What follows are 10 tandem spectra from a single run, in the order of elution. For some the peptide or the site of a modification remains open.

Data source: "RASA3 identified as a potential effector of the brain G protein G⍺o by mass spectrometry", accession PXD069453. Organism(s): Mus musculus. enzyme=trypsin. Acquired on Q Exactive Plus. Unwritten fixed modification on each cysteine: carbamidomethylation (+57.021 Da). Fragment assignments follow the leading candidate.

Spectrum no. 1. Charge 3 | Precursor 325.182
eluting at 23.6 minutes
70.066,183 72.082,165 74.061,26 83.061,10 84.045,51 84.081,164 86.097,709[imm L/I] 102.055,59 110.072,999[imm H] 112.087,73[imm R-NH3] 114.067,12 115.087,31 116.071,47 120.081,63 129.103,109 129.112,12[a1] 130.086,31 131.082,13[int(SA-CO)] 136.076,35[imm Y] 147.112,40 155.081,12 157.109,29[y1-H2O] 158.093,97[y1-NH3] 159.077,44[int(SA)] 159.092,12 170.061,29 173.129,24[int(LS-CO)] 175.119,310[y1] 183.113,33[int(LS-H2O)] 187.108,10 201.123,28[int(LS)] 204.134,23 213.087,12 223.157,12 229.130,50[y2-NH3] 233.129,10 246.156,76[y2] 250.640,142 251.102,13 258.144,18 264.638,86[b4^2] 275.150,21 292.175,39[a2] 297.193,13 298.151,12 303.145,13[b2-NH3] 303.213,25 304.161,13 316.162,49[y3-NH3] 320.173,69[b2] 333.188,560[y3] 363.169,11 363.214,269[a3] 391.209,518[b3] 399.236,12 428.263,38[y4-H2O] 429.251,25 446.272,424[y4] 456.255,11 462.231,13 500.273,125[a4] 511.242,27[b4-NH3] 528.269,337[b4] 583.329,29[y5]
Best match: RYAHLSAR
Match confidence: high, 99%

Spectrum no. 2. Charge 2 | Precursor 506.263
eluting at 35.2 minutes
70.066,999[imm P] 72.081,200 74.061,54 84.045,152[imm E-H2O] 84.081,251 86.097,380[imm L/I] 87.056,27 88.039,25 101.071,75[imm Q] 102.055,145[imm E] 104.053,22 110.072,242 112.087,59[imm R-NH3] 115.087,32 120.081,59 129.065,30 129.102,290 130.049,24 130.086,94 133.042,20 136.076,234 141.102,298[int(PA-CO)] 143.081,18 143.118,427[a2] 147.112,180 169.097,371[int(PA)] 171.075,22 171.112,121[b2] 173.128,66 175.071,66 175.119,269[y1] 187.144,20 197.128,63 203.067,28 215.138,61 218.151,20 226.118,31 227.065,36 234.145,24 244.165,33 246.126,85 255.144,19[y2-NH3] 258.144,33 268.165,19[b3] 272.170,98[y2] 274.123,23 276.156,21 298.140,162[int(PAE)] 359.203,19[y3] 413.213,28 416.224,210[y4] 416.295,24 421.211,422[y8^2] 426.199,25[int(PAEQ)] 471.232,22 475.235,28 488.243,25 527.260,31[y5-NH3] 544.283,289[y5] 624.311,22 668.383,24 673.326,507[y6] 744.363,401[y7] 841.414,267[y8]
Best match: GLPAEQGSPR
Match confidence: high, 99%

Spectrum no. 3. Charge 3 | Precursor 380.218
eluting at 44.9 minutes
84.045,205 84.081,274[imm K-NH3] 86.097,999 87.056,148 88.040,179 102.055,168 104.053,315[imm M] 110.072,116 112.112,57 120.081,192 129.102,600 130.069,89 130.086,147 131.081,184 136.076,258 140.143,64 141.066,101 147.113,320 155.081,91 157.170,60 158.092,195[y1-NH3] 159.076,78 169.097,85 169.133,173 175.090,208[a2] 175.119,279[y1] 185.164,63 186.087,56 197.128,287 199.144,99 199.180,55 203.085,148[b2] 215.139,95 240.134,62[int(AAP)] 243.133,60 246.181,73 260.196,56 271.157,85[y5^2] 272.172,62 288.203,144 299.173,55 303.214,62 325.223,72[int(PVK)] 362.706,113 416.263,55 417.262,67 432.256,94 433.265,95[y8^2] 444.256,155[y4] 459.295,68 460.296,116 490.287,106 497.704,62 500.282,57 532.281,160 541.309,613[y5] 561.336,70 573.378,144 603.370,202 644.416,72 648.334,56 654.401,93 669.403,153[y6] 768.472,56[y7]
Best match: MAAPVKPPATR
Match confidence: high, 99%

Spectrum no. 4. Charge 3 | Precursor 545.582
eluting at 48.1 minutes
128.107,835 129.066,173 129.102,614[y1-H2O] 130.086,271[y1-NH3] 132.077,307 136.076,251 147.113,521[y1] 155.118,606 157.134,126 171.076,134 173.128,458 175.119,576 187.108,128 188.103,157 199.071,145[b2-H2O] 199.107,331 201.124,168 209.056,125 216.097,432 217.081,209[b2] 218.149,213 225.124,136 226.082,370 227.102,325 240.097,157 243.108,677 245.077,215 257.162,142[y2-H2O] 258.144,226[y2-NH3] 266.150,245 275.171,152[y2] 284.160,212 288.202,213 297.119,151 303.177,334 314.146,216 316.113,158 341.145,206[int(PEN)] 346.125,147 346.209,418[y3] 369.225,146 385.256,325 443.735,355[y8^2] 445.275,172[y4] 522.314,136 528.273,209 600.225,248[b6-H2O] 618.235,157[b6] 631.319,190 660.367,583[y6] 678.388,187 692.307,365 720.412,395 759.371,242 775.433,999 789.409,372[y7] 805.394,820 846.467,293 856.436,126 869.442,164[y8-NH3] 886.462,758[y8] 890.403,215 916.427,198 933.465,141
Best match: N[+0.9840]TDQASMPENTVAQK
Match confidence: low, 60%
Alternatives: NTDQ[+0.9840]ASMPENTVAQK - very low, 35%
Too few site-determining ions to place the modification firmly.

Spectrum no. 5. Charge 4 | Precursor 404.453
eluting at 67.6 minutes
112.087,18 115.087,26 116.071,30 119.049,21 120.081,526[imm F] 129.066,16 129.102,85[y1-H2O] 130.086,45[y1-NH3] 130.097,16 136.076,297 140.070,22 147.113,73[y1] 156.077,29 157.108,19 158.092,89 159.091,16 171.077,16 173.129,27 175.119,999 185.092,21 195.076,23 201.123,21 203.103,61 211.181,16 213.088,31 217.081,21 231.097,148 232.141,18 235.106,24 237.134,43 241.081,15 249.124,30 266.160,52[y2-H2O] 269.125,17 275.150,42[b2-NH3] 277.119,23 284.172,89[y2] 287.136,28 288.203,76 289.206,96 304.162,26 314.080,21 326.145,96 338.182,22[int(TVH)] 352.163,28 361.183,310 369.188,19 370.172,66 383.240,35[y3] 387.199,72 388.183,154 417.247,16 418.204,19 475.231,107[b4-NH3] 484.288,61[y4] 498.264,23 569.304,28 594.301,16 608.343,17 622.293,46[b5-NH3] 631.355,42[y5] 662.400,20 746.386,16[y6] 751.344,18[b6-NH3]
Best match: [+26.0157]-KHEAFETDFTVHK
Match confidence: medium, 80%

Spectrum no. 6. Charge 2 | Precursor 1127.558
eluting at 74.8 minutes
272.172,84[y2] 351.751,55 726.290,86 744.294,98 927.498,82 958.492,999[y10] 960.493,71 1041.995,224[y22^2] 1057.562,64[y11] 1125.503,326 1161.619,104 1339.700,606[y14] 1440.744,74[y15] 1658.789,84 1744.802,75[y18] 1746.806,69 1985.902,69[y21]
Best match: VAPGPSSGCTPGQVPGSSALSSPR at M+1
Match confidence: fairly high, 90%

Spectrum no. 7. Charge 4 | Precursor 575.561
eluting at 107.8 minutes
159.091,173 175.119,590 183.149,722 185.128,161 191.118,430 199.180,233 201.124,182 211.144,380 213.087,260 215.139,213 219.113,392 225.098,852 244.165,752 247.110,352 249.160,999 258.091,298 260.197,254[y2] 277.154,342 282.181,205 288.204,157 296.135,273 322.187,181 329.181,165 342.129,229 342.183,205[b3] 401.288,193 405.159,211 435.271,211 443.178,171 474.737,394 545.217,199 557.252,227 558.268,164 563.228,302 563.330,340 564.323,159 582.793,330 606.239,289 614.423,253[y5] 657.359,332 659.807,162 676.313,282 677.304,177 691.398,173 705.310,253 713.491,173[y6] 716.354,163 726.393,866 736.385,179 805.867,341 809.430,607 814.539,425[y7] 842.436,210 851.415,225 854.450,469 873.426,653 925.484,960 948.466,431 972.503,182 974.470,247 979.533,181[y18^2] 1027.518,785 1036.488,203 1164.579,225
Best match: MPLAT[-18.0106]STDHGHNLQTVQLLIK
Match confidence: very low, 10%
Alternatives: MPLATST[-18.0106]DHGHNLQTVQLLIK - very low, 10%; MPLATSTD[-18.0106]HGHNLQTVQLLIK - very low, 5%; MPLATS[-18.0106]TDHGHNLQTVQLLIK - very low, 5%
Too few site-determining ions to place the modification firmly.

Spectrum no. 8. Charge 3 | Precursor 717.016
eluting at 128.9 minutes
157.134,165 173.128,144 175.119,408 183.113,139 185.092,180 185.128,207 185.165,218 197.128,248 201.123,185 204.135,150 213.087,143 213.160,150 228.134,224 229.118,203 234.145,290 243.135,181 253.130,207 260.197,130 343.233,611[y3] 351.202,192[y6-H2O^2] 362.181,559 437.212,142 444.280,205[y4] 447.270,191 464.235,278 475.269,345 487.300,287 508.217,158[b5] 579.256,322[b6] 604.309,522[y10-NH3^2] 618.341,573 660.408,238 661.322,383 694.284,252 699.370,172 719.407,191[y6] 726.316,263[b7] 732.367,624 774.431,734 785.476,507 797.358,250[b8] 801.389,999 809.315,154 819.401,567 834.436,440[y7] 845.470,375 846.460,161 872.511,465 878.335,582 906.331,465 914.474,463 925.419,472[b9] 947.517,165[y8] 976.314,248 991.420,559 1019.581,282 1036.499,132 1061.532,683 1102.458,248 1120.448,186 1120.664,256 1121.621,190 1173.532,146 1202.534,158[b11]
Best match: [+42.0106]-EGAAHAFAQYNLDQFTPVK
Match confidence: medium, 65%

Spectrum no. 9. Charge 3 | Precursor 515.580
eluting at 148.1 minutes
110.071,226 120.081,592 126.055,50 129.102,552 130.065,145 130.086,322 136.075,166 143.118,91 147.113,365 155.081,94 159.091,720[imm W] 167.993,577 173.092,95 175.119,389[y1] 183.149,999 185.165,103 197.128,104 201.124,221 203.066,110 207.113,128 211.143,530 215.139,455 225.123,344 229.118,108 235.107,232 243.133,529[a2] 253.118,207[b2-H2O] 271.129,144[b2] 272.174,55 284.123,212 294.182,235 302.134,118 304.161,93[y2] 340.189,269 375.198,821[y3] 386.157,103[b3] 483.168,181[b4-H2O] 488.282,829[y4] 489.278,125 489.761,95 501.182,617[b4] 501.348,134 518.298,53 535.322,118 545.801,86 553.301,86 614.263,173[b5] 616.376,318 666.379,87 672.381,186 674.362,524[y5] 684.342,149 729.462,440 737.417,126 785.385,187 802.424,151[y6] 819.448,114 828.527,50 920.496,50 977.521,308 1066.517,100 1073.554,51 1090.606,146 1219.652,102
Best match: [+42.0106]-EVDDLEQWIAER
Match confidence: medium, 70%

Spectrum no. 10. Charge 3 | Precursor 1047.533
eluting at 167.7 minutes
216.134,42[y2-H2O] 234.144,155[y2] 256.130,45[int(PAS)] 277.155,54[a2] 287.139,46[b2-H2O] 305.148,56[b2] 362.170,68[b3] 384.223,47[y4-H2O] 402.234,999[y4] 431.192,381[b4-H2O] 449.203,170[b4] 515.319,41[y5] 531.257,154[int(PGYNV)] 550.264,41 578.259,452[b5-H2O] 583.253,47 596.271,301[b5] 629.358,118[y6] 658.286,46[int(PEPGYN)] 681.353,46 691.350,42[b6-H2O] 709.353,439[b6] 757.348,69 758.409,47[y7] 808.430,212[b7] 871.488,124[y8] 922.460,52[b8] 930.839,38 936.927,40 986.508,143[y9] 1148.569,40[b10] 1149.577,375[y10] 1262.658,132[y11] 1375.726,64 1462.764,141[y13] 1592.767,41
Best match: [+42.0106]-VYGSFLVNPEPGYNVSLLYDLENLPASK
Match confidence: fairly high, 90%